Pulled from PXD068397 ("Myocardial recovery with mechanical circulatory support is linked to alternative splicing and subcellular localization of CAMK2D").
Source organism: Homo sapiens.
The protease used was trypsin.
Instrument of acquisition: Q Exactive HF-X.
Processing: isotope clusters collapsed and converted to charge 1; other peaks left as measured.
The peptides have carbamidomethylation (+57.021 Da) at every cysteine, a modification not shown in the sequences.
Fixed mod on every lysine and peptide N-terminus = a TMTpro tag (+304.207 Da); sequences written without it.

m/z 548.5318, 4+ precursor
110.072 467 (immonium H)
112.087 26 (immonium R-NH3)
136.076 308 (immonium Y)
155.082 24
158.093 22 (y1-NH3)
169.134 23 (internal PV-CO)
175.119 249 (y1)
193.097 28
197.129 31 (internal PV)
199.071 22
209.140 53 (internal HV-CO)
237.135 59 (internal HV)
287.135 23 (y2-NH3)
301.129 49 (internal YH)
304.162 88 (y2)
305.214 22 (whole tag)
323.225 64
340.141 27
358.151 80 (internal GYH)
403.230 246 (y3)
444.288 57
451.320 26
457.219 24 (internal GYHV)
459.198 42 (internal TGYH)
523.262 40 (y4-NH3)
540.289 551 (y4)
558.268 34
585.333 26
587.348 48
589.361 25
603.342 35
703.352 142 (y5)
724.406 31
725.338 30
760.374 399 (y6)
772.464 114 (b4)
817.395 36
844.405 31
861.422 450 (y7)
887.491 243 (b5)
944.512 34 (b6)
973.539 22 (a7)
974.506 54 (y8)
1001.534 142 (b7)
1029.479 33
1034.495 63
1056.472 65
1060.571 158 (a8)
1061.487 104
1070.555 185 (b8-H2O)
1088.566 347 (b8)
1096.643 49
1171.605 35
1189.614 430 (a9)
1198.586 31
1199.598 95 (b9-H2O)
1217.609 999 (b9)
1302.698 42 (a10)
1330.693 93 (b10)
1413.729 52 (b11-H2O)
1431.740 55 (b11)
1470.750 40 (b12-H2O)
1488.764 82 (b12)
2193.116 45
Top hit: RPVDDGGSEITGYHVER - confident, 99%
Formula: C87[13C]7H148N26[15N]2O32; Theoretical neutral mass: 2190.0990 Da; Cleavages seen: 13 of 16; From protein: Titin (TTN, Q8WZ42); Protein's organism: Homo sapiens; Neutral mass: 2190.098 Da